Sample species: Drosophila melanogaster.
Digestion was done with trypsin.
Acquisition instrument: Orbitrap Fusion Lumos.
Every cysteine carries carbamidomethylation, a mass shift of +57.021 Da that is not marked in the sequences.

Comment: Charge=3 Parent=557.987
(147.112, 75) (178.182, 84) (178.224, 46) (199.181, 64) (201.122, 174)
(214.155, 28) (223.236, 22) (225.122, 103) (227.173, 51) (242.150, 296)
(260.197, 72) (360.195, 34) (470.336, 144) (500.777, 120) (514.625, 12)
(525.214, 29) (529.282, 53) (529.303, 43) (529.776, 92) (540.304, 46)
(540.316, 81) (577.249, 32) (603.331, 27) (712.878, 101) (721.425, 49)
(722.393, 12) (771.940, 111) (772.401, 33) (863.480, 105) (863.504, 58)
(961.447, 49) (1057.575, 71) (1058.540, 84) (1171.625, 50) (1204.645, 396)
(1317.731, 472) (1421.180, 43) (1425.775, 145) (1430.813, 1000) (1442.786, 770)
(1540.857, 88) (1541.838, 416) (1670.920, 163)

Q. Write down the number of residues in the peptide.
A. Residue count: 14.

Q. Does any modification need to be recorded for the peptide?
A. Nope.

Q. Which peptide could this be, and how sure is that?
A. LQILFGHYTEPLLK
ID confidence: high

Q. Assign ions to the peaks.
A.
* 1430.813 = y12
* 1317.731 = y11
* 1541.838 = y13-NH3
* 1204.645 = y10
* 242.150 = b2
* 470.336 = y4
* 500.777 = y8 2+
* 863.480 = y7
* 225.122 = b2-NH3
* 1540.857 = y13-H2O
* 147.112 = y1
* 260.197 = y2
* 1057.575 = y9
* 529.282 = y9 2+
* 214.155 = a2

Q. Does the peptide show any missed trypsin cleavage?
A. Zero missed sites.

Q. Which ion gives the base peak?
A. The peak at m/z 1430.813 belongs to y12, i.e. the last 12 residues (ILFGHYTEPLLK), charge 1+.

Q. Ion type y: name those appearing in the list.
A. y1, y2, y4, y7, y8, y9, y10, y11 and y12.